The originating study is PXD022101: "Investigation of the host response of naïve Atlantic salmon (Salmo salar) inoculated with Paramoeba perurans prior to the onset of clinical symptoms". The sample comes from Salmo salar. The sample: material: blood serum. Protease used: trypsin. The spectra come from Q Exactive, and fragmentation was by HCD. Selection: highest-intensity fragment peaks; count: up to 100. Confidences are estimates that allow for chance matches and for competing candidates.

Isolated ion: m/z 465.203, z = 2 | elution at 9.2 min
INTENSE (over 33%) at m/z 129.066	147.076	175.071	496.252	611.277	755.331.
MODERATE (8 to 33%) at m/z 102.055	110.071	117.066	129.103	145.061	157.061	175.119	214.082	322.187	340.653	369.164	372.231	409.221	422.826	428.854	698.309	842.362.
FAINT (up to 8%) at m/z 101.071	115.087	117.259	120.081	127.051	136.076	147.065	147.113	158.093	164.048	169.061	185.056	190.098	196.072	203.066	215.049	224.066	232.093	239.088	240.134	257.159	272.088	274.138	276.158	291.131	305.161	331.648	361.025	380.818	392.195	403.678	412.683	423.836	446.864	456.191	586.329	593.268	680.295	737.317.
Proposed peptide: SSGSDSSFR, probability 0.99
Elemental formula: C36H56N12O17
Share of listed intensity explained: 72%
Bond coverage: 8 of 8
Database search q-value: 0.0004
Specificity: one end was not made by the enzyme
Labelled peaks: 147.076: a(2), 755.331: y(7), 496.252: y(4), 175.071: b(2), 611.277: y(5), 214.082: b(3)-H2O, 157.061: b(2)-H2O, 698.309: y(6), 175.119: y(1), 145.061: int. SG, 409.221: y(3), 369.164: y(7)-H2O++, 340.653: y(6)-H2O++, 842.362: y(8), 322.187: y(2), 117.066: int. SG-CO, 120.081: imm(F), 737.317: y(7)-H2O, 158.093: y(1)-NH3, 412.683: y(8)-H2O++, 203.066: int. SD, 232.093: b(3), 456.191: precursor-H2O++, 127.051: int. SG-H2O, 305.161: y(2)-NH3, 392.195: y(3)-NH3, 593.268: y(5)-H2O, 680.295: y(6)-H2O, 185.056: int. SD-H2O